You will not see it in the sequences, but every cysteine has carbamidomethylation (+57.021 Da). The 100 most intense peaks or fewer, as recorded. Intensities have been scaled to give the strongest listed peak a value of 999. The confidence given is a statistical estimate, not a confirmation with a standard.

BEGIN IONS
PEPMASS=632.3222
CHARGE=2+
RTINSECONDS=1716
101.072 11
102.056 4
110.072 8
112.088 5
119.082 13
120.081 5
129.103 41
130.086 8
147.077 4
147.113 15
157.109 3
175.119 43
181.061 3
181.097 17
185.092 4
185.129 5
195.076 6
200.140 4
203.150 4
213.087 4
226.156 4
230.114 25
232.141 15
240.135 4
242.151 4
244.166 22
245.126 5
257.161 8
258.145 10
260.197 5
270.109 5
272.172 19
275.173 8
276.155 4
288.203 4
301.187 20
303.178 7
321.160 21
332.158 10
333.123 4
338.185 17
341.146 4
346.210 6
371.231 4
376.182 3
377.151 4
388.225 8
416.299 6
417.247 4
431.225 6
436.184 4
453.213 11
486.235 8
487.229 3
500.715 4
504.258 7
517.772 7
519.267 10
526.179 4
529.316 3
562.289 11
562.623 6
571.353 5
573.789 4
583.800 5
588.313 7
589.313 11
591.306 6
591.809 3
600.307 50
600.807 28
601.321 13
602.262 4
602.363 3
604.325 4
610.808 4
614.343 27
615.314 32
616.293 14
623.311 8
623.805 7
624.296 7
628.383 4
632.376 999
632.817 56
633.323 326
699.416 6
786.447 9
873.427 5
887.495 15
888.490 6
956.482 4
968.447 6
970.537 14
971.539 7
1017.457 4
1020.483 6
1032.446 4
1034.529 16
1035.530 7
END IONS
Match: TQM[Oxidation]TSAVREPK
Estimated probability: 99%
Mods: oxidation on M3 | Molecular formula: C51H90N16O19S | Calculated mass: 1262.6289 Da | Error: +0.8 ppm | Matched intensity: 11% | Backbone bonds with an ion: 8 of 10 | Taxon: Homo sapiens | Precursor neutral mass: 1262.630 Da | Order taken from the database: T1-Q2, R8-E9
Ions assigned:
Q immonium	101.072
E immonium	102.056
R-NH3 immonium	112.088
y1-H2O	129.103
y1-NH3	130.086
y1	147.113
b2-NH3	213.087
y2-H2O	226.156
b2	230.114
y2	244.166
b3	377.151
y9(2+)	517.772
y4	529.316
precursor-H2O(2+)	623.311
y5	628.383
y6	699.416
y7	786.447
b8-H2O	873.427
y8	887.495
b9-CH4SO	956.482
y9-CH4SO	970.537
y9-CH4SO iso1	971.539
b9	1020.483
y9	1034.529
y9 iso1	1035.530

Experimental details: Sample origin: Homo sapiens. Experimental condition: material: anti-Flag immunoprecipitate from whole-cell lysate; extract: Flag affinity pull-down, SDS-PAGE gel bands. Protein cleavage by trypsin. Instrument = Q Exactive HF; fragmentation = HCD.